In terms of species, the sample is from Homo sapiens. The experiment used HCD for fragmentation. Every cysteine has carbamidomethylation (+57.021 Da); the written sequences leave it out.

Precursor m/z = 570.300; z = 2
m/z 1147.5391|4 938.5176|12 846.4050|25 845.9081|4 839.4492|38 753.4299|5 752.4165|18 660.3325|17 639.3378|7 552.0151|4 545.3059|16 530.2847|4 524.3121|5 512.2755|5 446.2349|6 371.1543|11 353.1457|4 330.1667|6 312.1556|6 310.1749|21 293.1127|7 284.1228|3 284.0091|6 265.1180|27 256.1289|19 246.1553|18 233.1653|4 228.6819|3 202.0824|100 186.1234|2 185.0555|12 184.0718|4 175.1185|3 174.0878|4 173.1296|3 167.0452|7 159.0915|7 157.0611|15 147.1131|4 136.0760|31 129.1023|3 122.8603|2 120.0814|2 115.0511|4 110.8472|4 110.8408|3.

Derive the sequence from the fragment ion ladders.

With m/z 570.300 and charge 2+, the precursor has a neutral mass of 1138.585 Da.

y ions in order from the C-terminus, measured from water plus a proton (19.018):
y1 147.1131: +128.0953 = K
y2 310.1749: +163.0618 = Y
y4 524.3121: +214.1372 = a gap (could be L/I + T, in either order)
y5 639.3378: +115.0257 = D
y6 752.4165: +113.0787 = L/I
y7 839.4492: +87.0327 = S
y8 938.5176: +99.0684 = V
From the final y ion to the whole peptide (MH+): 201.08 = a gap (could be N + S, in either order)

The steps fix <201.08>VSLD<214.1372>YK, where a mass stands for residues that they leave open. Any L could be I.

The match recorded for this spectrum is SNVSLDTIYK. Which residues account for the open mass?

Gap 201.08 -> SN (201.075)
Gap 214.1372 -> TI (214.132)
Calculated mass 1138.587 Da; observed 1138.585 Da.

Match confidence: very high, 99%
Interpreted peaks:
mz,ion
147.1131,y1
310.1749,y2
524.3121,y4
639.3378,y5
752.4165,y6
839.4492,y7
938.5176,y8
202.0824,b2
129.1023,y1-H2O
184.0718,b2-H2O
185.0555,b2-NH3
284.1228,b3-NH3
371.1543,b4-NH3
174.0878,a2
312.1556,internal LDT-H2O
330.1667,internal LDT
136.0760,immonium Y